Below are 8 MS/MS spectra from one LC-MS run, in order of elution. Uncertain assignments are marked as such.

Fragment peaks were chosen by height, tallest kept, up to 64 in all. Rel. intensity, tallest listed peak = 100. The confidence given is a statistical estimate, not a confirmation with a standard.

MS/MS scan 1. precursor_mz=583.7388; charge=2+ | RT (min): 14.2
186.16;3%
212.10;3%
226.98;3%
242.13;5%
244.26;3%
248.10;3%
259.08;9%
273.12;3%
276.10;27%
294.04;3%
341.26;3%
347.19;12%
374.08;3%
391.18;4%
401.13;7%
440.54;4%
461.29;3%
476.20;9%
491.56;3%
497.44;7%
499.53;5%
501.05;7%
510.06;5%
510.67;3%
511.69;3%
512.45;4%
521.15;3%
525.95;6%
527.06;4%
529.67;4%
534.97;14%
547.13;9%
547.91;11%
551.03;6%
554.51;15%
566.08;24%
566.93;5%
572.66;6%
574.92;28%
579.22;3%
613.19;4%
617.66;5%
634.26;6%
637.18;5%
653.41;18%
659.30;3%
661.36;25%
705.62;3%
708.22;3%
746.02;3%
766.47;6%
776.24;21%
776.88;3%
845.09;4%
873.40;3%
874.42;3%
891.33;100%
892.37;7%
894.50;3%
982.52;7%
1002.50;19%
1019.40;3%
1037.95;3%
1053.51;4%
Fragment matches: 347.19 y3+ +GDR | 476.20 y4+ +E | 547.13 y5+ +A | 661.36 y6+ +N | 776.24 y7+ +N(+0.98) | 891.33 y8+ +D | 1019.40 y9+ +Q | 276.10 b2+ +FQ | 391.18 b3+ +D | 273.12 y2-NH3+ | 873.40 y8-H2O+ | 259.08 b2-NH3+ | 374.08 b3-NH3+ | 248.10 a2+ | 574.92 precursor-H2O++ | 892.37 y8+ isotope
Proposed sequence: FQDN(+0.98)NAEGDR
How sure: high, 95%
Modified residues: deamidation on N4
Organism: Mus musculus

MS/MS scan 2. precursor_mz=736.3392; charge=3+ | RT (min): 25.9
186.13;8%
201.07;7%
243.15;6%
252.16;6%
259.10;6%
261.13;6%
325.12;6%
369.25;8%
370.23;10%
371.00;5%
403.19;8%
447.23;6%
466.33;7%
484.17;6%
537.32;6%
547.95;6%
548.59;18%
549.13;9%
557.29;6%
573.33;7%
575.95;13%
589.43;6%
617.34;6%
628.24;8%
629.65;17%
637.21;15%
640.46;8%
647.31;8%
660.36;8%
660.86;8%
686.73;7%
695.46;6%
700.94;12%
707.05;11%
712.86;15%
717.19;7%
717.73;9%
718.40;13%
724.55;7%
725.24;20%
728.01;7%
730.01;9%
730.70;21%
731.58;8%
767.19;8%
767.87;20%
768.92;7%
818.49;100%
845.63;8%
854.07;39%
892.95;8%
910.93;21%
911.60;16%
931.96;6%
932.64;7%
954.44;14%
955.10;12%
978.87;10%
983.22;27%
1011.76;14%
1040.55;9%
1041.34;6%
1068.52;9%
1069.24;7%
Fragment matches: 637.21 y7+ | 548.59 y12++ | 617.34 y13++ +H | 660.86 y14++ +S | 717.73 y15++ +L | 767.87 y16++ +T | 818.49 y17++ +T | 854.07 y18++ +A | 910.93 y19++ +N | 954.44 y20++ +S | 983.22 y21++ +G | 1011.76 y22++ +G | 1068.52 y24++ +GG | 712.86 y24+++ | 186.13 b3+ +AGG | 243.15 b4+ +G | 707.05 b16++ | 369.25 b6-H2O+ | 484.17 b7-NH3+ | 730.70 precursor-H2O+++
Proposed sequence: AGGGGSNATTLSHPGFGTSGGSSN(+0.98)K
How sure: low, 40%

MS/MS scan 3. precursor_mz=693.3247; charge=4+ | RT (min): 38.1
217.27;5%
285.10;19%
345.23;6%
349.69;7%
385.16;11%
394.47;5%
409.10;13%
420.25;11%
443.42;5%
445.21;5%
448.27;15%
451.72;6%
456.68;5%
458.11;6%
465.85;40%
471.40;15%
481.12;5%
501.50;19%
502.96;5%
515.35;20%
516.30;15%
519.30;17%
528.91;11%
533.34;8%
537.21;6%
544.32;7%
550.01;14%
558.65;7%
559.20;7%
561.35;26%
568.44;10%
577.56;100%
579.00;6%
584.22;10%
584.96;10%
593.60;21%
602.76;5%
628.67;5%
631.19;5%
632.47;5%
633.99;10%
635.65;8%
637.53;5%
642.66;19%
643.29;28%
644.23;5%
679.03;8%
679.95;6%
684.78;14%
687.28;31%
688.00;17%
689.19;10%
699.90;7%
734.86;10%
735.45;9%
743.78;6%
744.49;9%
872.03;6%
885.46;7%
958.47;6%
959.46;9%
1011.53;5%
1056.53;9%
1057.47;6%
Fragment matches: 420.25 y4+ | 519.30 y5+ +V | 632.47 y6+ +I | 471.40 y9++ +GDH | 1056.53 y10+ +N(+0.98) | 528.91 y10++ | 577.56 y11++ +P | 465.85 b8++ | 515.35 b9++ +V | 687.28 b13++ | 743.78 b14++ +I | 409.10 b4-H2O+ or b7++ | 734.86 y14++ or b14-H2O++ | 1057.47 y10+ isotope
Proposed sequence: TMHGHDHNVSSVAIMPN(+0.98)GDHIVSASR
How sure: low, 40%

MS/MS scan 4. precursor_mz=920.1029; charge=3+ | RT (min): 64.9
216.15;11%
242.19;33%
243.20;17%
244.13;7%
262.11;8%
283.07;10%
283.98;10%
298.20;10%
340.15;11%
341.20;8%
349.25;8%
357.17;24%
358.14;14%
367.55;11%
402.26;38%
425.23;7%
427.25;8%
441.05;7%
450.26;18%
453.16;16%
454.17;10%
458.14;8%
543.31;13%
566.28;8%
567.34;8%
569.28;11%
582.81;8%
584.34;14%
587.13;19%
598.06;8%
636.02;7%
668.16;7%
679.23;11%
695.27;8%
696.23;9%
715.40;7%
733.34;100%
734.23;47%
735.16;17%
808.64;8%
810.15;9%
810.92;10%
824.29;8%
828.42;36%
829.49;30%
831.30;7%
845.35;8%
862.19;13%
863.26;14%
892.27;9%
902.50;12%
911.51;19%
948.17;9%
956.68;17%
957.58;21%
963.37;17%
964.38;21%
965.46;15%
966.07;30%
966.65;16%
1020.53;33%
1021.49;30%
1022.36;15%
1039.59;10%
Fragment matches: 262.11 y2+ +DK | 349.25 y3+ +S | 450.26 y4+ +T | 733.34 y7+ +PGE | 963.37 y9+ +TE | 1020.53 y10+ +G | 824.29 y16++ | 242.19 b2+ +LQ | 402.26 b3+ +C(+57.02) | 828.42 b7+ | 715.40 y7-H2O+ | 845.35 y8-NH3+ | 810.15 b15-H2O++ | 734.23 y7+ isotope
Proposed sequence: LQC(+57.02)PVTEPGQGILENTGTEPGETSDK selected as M+1
How sure: very high, 99%
Modified residues: carbamidomethylation on C3
Organism: Mus musculus

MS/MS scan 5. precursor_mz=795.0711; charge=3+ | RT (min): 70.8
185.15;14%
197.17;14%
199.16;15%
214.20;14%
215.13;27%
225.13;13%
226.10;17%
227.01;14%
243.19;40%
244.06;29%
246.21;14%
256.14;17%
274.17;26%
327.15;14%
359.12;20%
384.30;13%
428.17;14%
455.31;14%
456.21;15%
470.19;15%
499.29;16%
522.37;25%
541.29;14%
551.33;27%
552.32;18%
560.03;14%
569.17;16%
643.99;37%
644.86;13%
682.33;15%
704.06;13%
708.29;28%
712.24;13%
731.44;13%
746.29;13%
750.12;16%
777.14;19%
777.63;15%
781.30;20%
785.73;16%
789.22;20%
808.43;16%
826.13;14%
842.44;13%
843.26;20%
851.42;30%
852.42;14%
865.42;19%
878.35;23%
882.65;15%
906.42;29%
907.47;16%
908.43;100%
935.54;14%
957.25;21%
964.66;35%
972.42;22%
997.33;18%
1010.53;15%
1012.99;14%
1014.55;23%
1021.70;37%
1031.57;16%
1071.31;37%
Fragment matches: 522.37 y5+ | 708.29 y7+ +GE | 908.43 y9+ +IS | 851.42 y16++ | 964.66 y18++ +LI | 1021.70 y19++ +N | 1071.31 y20++ +V | 243.19 b2+ +EL | 456.21 b4+ +VN | 569.17 b5+ +L | 682.33 b6+ +I | 1010.53 b19++ | 225.13 b2-H2O+ | 551.33 b5-H2O+ | 1031.57 b9-NH3+ | 215.13 a2+ | 789.22 precursor-H2O+++
Proposed sequence: ELVNLIN(+0.98)NHQVTVISGETGC(+57.02)GK
How sure: low, 40%
Close rivals: ELVNLINN(+0.98)HQVTVISGETGC(+57.02)GK - low, 40%; ELVNLINNHQ(+0.98)VTVISGETGC(+57.02)GK - very low, 5%
Too few site-determining ions to place the modification firmly.
Organism: Mus musculus

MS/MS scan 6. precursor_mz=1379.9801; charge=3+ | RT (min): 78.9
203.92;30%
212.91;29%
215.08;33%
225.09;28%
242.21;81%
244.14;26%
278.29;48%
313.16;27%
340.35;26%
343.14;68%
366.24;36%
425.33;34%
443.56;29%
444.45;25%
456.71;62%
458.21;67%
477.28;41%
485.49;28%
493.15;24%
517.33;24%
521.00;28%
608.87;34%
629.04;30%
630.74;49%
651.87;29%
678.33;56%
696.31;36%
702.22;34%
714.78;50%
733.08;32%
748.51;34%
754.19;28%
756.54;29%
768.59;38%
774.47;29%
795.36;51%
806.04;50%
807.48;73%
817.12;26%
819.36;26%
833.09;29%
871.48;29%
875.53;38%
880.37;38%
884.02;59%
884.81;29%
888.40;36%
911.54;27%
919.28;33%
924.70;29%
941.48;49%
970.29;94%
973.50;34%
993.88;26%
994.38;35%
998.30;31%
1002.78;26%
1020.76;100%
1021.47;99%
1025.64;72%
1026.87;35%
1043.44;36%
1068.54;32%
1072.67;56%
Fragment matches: 343.14 y3+ +PVK | 795.36 y7+ | 1020.76 y9+ +PK | 819.36 y14++ | 880.37 y23+++ | 242.21 b2+ +LQ | 313.16 b3+ +A | 714.78 b12++ | 807.48 b14++ +AN | 993.88 b17++ +EED | 1043.44 b18++ +V | 225.09 b2-NH3+ | 970.29 b8+ or y17++
Proposed sequence: LQAYLEDHAEEEANEEDVLGDETEEEEPKPIELPVK selected as M+1
How sure: very high, 99%
Modified residues: none
Organism: Mus musculus

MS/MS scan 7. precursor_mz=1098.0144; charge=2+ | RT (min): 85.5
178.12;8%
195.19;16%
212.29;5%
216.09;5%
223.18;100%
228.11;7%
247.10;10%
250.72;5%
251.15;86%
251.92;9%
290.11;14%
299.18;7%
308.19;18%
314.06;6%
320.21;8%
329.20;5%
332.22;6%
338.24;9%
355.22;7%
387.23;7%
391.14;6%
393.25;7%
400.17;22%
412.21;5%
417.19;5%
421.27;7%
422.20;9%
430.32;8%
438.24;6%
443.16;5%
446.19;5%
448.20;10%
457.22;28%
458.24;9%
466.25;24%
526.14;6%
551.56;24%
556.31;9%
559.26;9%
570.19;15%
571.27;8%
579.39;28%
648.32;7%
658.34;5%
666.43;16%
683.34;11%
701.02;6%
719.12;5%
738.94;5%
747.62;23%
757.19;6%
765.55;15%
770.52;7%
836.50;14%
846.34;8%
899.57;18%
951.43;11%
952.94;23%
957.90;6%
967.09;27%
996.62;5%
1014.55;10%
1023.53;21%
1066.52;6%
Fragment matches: 400.17 y3+ +HLM | 457.22 y4+ +G | 570.19 y5+ +L | 683.34 y6+ +L | 770.52 y7+ +S | 899.57 y8+ +E | 1014.55 y9+ +D | 251.15 b2+ +HI | 338.24 b3+ +S | 466.25 b4+ +Q | 579.39 b5+ +I | 666.43 b6+ +S | 836.50 b8+ +VA | 951.43 b9+ +D | 1066.52 b10+ +D | 967.09 b18++ | 1023.53 b19++ +L | 556.31 y10-H2O++ | 320.21 b3-H2O+ | 448.20 b4-H2O+ | 648.32 b6-H2O+ | 223.18 a2+ | 438.24 a4+ | 765.55 b7+ or y14++ | 458.24 y4+ isotope
Proposed sequence: HISQISVADDDDESLLGHLM
How sure: very high, 99%
Modified residues: none
Organism: Mus musculus
Peptide ends: one end was not made by the enzyme

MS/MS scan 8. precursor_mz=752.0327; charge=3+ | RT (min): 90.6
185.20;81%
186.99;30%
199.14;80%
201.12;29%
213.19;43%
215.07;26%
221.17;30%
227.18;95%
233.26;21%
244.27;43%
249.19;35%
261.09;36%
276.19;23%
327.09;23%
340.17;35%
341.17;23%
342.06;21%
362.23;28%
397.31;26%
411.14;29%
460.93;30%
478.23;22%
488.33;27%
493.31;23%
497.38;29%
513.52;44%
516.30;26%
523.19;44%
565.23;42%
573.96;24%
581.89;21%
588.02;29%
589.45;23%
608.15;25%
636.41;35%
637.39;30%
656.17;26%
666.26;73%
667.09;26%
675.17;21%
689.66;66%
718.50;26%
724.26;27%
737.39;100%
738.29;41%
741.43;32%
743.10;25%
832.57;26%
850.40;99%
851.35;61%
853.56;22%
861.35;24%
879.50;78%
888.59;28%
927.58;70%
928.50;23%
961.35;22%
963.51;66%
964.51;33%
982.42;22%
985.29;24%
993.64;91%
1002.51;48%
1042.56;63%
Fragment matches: 276.19 y2+ +EK | 478.23 y4+ +SD | 565.23 y5+ +S | 666.26 y6+ +T | 737.39 y7+ +A | 850.40 y8+ +L | 963.51 y9+ +I | 215.07 b2+ +VD | 488.33 b4+ +LC(+57.02) | 961.35 b9+ | 888.59 b17++ | 879.50 b17-H2O++ | 667.09 y6+ isotope | 738.29 y7+ isotope | 851.35 y8+ isotope | 964.51 y9+ isotope
Proposed sequence: VDLC(+57.02)SVTEGTEVILATSSDEK selected as M+1
How sure: very high, 99%
Modified residues: carbamidomethylation on C4
Organism: Mus musculus

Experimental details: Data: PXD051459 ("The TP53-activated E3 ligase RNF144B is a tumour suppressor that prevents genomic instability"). Species of origin: Mus musculus. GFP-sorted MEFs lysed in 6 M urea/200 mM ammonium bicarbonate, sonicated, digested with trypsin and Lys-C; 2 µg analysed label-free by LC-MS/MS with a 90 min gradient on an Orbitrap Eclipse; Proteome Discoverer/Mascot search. Conditions of this sample: material: oncogene-expressing (E1A, HRas G12V) mouse embryonic fibroblasts; genotype: control shRNA (Renilla); medium: DMEM with 10% FBS. Digestion protease: trypsin. MS2 spectra: HCD, acquired on Orbitrap Eclipse. Fragment tolerance: 0.5 m/z.